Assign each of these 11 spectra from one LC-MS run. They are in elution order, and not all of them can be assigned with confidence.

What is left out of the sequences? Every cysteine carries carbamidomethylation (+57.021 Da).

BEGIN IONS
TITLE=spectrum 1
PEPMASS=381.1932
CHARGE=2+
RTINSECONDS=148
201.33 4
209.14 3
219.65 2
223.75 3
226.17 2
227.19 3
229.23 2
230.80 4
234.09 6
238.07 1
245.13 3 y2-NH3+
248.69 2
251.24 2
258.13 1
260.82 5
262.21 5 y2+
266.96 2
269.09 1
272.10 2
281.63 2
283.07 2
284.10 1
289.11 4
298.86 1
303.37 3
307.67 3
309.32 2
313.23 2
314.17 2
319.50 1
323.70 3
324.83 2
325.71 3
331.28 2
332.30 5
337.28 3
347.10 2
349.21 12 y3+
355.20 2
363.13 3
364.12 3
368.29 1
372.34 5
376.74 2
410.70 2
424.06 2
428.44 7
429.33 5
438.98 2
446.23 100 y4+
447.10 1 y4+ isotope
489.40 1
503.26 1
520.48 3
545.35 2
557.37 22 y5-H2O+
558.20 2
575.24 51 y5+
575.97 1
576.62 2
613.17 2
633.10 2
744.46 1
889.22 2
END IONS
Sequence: SVEPSSR
Probability: 95%
Molecular formula: C30H52N10O13
Protein match: Uncharacterized protein (CELE_R13H4.2, A5Z2W3)
Organism: Caenorhabditis elegans

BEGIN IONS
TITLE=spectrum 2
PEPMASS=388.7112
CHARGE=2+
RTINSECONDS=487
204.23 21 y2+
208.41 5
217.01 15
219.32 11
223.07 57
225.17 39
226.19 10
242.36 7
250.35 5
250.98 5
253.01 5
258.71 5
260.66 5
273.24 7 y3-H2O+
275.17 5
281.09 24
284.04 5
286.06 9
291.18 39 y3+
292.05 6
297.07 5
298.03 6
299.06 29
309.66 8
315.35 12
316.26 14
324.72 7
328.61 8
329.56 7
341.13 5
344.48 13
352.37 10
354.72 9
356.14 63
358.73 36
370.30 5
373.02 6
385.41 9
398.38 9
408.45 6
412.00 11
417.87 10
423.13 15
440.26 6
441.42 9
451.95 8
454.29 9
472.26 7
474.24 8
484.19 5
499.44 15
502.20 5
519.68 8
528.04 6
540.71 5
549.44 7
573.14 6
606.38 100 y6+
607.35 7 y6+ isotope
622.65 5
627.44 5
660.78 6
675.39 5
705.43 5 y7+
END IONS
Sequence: AVSEVSGK
Probability: 60%
Runners-up: another sequence or form 40%

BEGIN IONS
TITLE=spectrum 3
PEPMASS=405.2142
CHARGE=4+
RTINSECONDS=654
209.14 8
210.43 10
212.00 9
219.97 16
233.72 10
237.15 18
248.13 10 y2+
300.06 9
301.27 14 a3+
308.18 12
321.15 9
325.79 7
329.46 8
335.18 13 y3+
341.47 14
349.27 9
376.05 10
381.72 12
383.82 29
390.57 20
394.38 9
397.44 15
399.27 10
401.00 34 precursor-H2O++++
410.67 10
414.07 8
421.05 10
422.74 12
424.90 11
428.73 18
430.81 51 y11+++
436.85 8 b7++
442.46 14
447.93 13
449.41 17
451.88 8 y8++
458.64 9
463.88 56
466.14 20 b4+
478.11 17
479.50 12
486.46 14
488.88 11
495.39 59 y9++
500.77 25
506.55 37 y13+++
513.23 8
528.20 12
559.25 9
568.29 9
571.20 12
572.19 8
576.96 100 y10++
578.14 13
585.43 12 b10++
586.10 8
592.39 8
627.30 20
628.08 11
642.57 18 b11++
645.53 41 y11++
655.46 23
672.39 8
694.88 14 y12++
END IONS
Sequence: TKVHYSRAPENSTK
Probability: 98%
Molecular formula: C69H112N22O23
Protein match: Large ribosomal subunit protein uL22 (rpl-17, Q9BL19)
Organism: Caenorhabditis elegans

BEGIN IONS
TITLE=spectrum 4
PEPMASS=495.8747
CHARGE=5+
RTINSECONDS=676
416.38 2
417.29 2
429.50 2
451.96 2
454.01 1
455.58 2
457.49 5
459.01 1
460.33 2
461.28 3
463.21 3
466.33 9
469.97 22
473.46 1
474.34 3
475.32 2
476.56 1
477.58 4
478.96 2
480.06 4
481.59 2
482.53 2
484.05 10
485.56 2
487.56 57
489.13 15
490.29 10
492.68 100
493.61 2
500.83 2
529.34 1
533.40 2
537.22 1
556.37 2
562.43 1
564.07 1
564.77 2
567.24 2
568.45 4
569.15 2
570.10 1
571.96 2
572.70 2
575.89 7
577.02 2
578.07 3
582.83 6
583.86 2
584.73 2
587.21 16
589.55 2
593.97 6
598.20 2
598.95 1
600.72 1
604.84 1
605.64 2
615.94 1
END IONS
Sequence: no peptide assigned

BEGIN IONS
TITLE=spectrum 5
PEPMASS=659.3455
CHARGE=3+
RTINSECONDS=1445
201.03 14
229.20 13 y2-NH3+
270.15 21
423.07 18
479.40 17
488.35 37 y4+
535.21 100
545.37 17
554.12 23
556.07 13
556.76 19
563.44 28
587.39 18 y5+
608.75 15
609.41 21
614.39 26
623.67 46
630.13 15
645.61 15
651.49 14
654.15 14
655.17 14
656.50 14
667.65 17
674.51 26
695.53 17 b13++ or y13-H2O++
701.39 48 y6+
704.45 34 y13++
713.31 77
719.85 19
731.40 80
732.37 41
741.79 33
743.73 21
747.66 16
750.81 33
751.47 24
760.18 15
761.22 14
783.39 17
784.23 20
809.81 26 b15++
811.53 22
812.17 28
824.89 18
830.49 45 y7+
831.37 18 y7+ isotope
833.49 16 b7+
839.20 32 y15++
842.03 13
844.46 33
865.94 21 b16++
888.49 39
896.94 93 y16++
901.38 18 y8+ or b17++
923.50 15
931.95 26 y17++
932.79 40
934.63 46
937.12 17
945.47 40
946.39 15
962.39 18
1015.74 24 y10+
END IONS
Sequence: LADLRYTQGGAENVELAR
Probability: 99%
Molecular formula: C84H138N26O29
Protein match: ER membrane protein complex subunit 2 (emc-2, O76630)
Organism: Caenorhabditis elegans

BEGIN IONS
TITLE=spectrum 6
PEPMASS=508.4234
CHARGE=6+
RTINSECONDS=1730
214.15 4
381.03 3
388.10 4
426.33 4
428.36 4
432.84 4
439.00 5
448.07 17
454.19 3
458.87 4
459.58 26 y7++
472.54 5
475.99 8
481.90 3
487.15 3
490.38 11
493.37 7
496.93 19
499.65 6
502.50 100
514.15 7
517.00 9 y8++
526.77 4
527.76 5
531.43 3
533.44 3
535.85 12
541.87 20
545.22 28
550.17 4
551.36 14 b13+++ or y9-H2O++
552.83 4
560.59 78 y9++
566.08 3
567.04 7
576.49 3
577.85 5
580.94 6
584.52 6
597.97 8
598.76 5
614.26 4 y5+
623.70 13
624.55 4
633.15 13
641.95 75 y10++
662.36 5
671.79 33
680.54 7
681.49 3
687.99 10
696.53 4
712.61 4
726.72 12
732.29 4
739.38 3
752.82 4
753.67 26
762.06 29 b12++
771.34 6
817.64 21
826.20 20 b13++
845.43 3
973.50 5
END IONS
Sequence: QAPGERCYHIFYQIYSDFRPELKK
Probability: 95%
Molecular formula: C140H205N37O38S
Protein match: Myosin-4 (unc-54, P02566)
Organism: Caenorhabditis elegans

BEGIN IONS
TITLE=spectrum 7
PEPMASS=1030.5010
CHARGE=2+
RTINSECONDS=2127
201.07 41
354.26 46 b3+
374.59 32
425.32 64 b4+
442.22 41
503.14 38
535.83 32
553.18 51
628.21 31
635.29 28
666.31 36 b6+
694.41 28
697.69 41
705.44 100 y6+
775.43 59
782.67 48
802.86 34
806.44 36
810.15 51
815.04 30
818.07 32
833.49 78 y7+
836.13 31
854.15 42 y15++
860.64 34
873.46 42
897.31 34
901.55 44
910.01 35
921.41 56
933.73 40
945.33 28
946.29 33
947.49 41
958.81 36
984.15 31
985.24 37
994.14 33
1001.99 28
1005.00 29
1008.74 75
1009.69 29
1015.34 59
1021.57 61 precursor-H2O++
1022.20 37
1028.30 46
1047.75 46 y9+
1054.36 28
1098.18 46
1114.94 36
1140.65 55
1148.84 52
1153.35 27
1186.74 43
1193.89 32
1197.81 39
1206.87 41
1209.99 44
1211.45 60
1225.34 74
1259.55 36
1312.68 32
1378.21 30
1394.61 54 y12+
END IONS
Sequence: [Gln->pyro-Glu]-QLEAQLTDMTLKSDEQAR
Probability: 95%
Molecular formula: C85H142N24O33S
Protein match: MYOsin heavy chain structural genes (myo-5, Q21000)
Organism: Caenorhabditis elegans

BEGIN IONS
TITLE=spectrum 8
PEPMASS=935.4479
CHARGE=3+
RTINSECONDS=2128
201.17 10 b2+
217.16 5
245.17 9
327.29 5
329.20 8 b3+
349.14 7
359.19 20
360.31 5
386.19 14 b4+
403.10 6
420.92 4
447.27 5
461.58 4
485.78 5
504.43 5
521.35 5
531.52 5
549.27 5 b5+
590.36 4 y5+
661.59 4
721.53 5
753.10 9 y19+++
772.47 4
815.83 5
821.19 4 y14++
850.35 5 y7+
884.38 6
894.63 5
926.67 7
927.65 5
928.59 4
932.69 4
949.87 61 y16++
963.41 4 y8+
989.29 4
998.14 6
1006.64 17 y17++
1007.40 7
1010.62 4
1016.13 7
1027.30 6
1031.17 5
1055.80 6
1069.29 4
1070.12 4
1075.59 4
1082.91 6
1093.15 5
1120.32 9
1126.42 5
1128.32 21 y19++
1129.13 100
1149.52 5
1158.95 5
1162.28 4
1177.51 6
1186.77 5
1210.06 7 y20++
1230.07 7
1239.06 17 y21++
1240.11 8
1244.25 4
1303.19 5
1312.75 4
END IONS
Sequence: SLQGYPFNPCLSEANYLEMESKVK
Probability: 99%
Molecular formula: C124H190N30O40S2
Protein match: Probable arginine kinase F46H5.3 (F46H5.3, Q10454)
Organism: Caenorhabditis elegans

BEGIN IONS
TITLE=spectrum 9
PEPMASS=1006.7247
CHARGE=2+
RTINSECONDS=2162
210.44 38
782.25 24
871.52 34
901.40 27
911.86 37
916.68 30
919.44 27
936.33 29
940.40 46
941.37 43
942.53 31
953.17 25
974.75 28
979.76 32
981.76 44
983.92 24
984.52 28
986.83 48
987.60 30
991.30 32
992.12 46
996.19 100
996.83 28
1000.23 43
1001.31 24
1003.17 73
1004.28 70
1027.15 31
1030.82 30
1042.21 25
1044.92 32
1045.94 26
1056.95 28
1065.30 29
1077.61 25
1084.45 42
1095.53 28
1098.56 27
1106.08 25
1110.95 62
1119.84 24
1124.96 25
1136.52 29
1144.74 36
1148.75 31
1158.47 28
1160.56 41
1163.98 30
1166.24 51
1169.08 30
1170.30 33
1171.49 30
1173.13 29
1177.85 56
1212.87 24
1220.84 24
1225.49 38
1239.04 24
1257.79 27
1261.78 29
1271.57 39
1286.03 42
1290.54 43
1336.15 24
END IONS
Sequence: no reliable match

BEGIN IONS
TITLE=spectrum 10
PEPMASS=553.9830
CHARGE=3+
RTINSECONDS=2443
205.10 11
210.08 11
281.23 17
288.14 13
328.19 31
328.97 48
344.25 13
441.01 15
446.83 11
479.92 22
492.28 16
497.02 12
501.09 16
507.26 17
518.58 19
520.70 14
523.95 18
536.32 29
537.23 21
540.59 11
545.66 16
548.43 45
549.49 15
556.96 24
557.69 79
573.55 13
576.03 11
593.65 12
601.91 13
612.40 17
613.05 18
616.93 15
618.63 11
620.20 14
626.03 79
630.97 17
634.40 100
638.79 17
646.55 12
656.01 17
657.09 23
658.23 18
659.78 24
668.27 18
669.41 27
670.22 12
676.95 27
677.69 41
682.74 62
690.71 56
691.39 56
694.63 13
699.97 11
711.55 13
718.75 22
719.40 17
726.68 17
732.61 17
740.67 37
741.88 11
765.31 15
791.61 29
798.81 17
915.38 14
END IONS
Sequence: none found

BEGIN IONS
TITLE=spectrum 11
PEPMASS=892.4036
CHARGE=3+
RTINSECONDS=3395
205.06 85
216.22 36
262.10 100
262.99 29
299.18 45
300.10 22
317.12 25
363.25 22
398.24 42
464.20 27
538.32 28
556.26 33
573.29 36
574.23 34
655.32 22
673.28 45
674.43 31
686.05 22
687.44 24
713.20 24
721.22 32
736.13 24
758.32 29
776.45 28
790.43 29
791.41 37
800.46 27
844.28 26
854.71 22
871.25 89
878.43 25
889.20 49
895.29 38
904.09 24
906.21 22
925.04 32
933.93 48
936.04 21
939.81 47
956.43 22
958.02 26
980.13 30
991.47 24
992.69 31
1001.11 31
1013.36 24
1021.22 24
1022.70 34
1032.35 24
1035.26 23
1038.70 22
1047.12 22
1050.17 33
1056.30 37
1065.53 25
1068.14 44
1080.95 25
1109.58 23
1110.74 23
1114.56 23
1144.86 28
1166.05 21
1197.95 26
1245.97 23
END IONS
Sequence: no confident match

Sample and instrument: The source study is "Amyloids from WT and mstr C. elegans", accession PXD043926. In terms of species, the sample is from Caenorhabditis elegans. Young adult worms homogenized in NP-40 lysis buffer, Benzonase-treated; insoluble pellet washed, amyloids recovered in water washes and salted out with 200 mM NaCl; trypsin and chymotrypsin digestion; Orbitrap Fusion Lumos LC-MS/MS. Recorded for this sample: strain: N2; genotype: wild type; material: whole worms; time: young adult; extract: amyloid enrichment (water-recovered, NaCl-precipitated insoluble fraction). Enzyme: trypsin. Acquired on Orbitrap Fusion Lumos with HCD. Fragment m/z values are accurate only to about 0.5.